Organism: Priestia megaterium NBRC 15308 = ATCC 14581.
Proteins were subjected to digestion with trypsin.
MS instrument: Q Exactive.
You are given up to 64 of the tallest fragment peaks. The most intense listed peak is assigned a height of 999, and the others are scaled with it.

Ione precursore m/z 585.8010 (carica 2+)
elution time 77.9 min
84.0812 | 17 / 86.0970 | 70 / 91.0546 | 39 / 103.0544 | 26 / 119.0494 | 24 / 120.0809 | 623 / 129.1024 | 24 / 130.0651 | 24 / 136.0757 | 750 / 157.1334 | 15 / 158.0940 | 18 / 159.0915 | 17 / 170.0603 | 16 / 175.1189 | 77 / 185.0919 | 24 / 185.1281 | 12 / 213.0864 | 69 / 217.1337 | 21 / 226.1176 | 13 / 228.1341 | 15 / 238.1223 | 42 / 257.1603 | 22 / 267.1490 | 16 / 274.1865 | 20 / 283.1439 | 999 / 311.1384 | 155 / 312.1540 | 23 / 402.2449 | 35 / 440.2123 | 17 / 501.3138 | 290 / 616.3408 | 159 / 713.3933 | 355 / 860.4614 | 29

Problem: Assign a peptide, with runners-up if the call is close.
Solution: YFFPDVQVR 0.99

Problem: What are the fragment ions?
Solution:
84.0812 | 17 [?] / 86.0970 | 70 [?] / 91.0546 | 39 [?] / 103.0544 | 26 [?] / 119.0494 | 24 [?] / 120.0809 | 623 [immonium F] / 129.1024 | 24 [?] / 130.0651 | 24 [?] / 136.0757 | 750 [immonium Y] / 157.1334 | 15 [?] / 158.0940 | 18 [y1-17] / 159.0915 | 17 [?] / 170.0603 | 16 [?] / 175.1189 | 77 [y1] / 185.0919 | 24 [int. PD-28] / 185.1281 | 12 [?] / 213.0864 | 69 [int. PD] / 217.1337 | 21 [?] / 226.1176 | 13 [?] / 228.1341 | 15 [int. VQ] / 238.1223 | 42 [?] / 257.1603 | 22 [y2-17] / 267.1490 | 16 [?] / 274.1865 | 20 [y2] / 283.1439 | 999 [a2] / 311.1384 | 155 [b2] / 312.1540 | 23 [int. PDV] / 402.2449 | 35 [y3] / 440.2123 | 17 [int. PDVQ] / 501.3138 | 290 [y4] / 616.3408 | 159 [y5] / 713.3933 | 355 [y6] / 860.4614 | 29 [y7]

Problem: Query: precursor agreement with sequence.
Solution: The deviation from the calculated m/z of 585.8007 is +0.4 ppm.

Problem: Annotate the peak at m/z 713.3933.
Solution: m/z 713.3933 corresponds to y6, i.e. the last 6 residues (PDVQVR), charge 1+.